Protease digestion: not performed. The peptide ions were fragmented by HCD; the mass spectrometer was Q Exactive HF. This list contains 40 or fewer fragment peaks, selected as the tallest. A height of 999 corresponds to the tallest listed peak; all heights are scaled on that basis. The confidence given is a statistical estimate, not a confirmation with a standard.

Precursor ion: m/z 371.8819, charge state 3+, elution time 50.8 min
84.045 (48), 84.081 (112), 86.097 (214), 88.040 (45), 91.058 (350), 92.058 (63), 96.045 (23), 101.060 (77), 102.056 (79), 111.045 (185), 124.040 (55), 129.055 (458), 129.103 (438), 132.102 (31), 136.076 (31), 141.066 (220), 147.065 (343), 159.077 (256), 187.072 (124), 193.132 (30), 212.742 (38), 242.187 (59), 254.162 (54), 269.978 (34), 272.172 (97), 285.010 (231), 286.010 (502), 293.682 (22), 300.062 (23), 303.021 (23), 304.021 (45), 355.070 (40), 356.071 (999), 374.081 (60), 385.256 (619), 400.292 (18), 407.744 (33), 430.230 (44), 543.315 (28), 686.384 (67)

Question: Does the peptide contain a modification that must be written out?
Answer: No modification to report.

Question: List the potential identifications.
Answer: GEIKSVDPRL - 99%

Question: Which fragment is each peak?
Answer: {"84.045": "E-H2O immonium", "84.081": "K-NH3 immonium", "86.097": "L/I immonium", "88.040": "D immonium", "102.056": "E immonium", "132.102": "y1", "159.077": "a2", "187.072": "b2", "193.132": "y3^2+", "385.256": "y3", "407.744": "y7^2+", "430.230": "int KSVD", "686.384": "y6"}

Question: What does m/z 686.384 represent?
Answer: The peak at m/z 686.384 is the ion y6, which here means the last 6 residues (SVDPRL), charge 1+.

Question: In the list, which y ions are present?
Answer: y1, y3, y6 and y7.